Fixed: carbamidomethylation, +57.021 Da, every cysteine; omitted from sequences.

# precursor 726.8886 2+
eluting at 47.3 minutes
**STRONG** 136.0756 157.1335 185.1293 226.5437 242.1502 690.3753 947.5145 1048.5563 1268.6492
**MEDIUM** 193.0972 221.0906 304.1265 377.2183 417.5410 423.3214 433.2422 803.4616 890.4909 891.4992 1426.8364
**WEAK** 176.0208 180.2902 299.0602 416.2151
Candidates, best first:
1. AIGYTGSISAVQSAK 99%
Mods: none
Elemental formula: C63H105N17O22
Theoretical neutral mass: 1451.7620 Da
Matched intensity: 73%
Protein's organism: Fervidobacterium changbaicum
Observed mass: 1451.763 Da
Labelled peaks:
433.2422: y(4)
690.3753: y(7) +SAV
803.4616: y(8) +I
890.4909: y(9) +S
947.5145: y(10) +G
1048.5563: y(11) +T
1268.6492: y(13) +GY
185.1293: b(2) +AI
242.1502: b(3) +G
416.2151: y(4)-17
157.1335: a(2)
193.0972: internal GY-28
221.0906: internal GY
136.0756: imm(Y)
891.4992: y(9) isotope

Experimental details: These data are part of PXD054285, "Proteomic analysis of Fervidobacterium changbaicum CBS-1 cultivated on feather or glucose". The sample was obtained from Fervidobacterium changbaicum. Experimental condition: strain: CBS-1; genome: CP026721. enzyme=trypsin. Spectra from Orbitrap Exploris 480.